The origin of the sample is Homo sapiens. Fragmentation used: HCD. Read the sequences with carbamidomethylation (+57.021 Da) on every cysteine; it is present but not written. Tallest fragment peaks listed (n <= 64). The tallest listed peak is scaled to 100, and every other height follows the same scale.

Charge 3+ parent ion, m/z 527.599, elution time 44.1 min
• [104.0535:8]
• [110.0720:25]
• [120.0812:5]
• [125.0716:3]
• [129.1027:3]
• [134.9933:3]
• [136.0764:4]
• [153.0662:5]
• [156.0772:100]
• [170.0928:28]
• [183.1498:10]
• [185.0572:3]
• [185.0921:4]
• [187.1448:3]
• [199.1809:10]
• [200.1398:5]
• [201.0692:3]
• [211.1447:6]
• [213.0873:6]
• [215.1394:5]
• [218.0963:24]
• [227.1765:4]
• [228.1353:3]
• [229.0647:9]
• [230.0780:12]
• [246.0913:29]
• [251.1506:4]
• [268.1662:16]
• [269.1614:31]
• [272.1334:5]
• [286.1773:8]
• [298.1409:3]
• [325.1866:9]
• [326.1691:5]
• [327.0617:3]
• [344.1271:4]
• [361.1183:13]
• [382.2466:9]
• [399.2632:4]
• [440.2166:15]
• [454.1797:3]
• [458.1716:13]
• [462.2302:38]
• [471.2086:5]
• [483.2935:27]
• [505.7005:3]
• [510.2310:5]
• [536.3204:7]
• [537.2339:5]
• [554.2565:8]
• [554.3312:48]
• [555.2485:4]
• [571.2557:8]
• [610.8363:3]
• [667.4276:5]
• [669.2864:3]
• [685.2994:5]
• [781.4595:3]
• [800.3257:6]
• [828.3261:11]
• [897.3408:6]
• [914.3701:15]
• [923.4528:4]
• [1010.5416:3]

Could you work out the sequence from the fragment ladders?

Precursor m/z = 527.599, charge = 3+, neutral mass = 1579.775 Da.

Reading from the C-terminal end, the y series starts at water plus a proton (19.018):
y1 156.0772: +137.0594 = H
y2 269.1614: +113.0842 = L/I
y3 382.2466: +113.0852 = L/I
y4 483.2935: +101.0469 = T
y5 554.3312: +71.0377 = A
y7 781.4595: +227.1283 = possibly A + R, or L/I + N, or Q + V (order not shown)
Spacing between the final y ion and MH+: 799.32 = a gap, left open

b series from the N-terminal end, starting value H+ (1.007):
b2 246.0913: +245.0840 = possibly M + N (order not shown)
b3 361.1183: +115.0270 = D
b4 458.1716: +97.0533 = P
b5 571.2557: +113.0841 = L/I
b6 685.2994: +114.0437 = N
b7 800.3257: +115.0263 = D
b8 914.3701: +114.0444 = N

Joining the ladders at b 914.3701 and y 554.3312: 113.09 = L/I

Combined: <gap 245.0840>DPLNDNLATLLH. These steps give only the mass of each gap. L stands for leucine or isoleucine, which have the same mass.

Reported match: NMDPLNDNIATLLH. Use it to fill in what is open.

The gap of 245.0840 is NM, calculated 245.083.
Its calculated mass is 1579.766 Da, and the precursor gives 1579.775.

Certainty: near certain
Interpreted peaks: y1+ +H 156.0772, y2+ +L 269.1614, y3+ +L 382.2466, y4+ +T 483.2935, y5+ +A 554.3312, y7+ +NI 781.4595, y11++ 610.8363, b2+ +NM 246.0913, b3+ +D 361.1183, b4+ +P 458.1716, b5+ +L 571.2557, b6+ +N 685.2994, b7+ +D 800.3257, b8+ +N 914.3701, y2-H2O+ 251.1506, y5-H2O+ 536.3204, b2-NH3+ 229.0647, b8-NH3+ 897.3408, a2+ 218.0963, int. PL-CO 183.1498, int. DP-CO 185.0921, int. TL-CO 187.1448, int. LL-CO 199.1809, int. LN-CO 200.1398, int. PL 211.1447, int. DP 213.0873, int. TL 215.1394, int. LL 227.1765, int. LN 228.1353, int. ND 230.0780, int. IAT-H2O 268.1662, int. IAT 286.1773, int. PLN 325.1866, int. DPL 326.1691, int. MDP 344.1271, int. IATL 399.2632, int. DPLN 440.2166, int. PLNDN 554.2565, immonium M 104.0535, immonium H 110.0720